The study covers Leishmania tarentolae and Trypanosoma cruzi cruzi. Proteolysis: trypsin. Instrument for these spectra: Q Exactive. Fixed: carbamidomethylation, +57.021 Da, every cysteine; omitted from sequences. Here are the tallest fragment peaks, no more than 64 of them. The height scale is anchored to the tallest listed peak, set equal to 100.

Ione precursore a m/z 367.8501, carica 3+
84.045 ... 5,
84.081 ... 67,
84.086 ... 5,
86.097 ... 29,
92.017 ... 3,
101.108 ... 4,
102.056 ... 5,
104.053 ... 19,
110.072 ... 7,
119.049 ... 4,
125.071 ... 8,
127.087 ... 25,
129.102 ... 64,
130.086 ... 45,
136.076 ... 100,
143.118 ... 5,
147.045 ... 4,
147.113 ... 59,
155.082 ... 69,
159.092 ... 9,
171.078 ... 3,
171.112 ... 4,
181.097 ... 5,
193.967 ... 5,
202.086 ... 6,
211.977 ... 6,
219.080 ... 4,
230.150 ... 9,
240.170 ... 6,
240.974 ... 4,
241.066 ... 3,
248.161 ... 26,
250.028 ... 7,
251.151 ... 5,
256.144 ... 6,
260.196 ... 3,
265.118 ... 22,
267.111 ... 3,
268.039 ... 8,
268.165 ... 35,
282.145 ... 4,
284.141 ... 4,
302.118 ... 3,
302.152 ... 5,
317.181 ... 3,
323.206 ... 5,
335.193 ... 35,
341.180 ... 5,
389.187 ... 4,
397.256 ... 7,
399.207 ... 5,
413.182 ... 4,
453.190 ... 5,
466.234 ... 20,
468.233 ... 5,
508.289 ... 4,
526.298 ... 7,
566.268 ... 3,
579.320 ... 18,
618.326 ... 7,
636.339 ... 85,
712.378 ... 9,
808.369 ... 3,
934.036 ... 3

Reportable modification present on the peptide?
None.

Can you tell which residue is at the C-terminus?
Residue: lysine (K).

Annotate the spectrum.
  147.113 y1
  260.196 y2
  397.256 y3
  526.298 y4
  712.378 y5
  129.102 y1-H2O
  130.086 y1-NH3
  508.289 y4-H2O
  265.118 a2
  413.182 int EPW
  453.190 int WEH
  566.268 int WEHL
  84.045 Imm-E-H2O
  84.081 Imm-K-NH3
  86.097 Imm-L/I
  101.108 Imm-K
  102.056 Imm-E
  110.072 Imm-H
  136.076 Imm-Y
  159.092 Imm-W

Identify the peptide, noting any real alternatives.
YEPWEHLK
How sure: secure